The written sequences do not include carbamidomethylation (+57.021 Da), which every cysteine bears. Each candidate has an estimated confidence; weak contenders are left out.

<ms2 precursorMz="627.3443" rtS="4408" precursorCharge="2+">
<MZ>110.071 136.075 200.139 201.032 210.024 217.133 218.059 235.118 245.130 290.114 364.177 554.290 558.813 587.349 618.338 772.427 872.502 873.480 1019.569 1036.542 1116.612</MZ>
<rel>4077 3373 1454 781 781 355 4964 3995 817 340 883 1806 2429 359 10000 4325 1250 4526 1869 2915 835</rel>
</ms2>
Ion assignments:
- precursor-H2O++, 618.34
- immonium H, 110.07
- b2, 235.12
- y9++, 558.81
- y8, 1019.57
- b9++, 554.29
- y7, 872.50
- b3-H2O, 364.18
- y9, 1116.61
- internal-MI, 245.13
Best candidate: HPFMIERPVK, probability 90%
Chemical formula: C58H92N16O13S
Calculated monoisotopic mass: 1252.6750 Da
Error: -0.8 ppm
Matched intensity: 54%
Taxon: Pseudomonas putida
Neutral mass: 1252.674 Da
Order not fixed by the main ion series: M4-V9

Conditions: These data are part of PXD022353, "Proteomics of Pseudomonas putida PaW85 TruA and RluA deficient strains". Taxonomy: Pseudomonas putida KT2440. Sample details: strain: PaW85 (KT2440 isogenic); material: whole cells; genotype: wild type; medium: M9 glucose + casamino acids; time: mid-log phase. Peptides were produced with trypsin as the protease. Spectrometer: LTQ Orbitrap XL.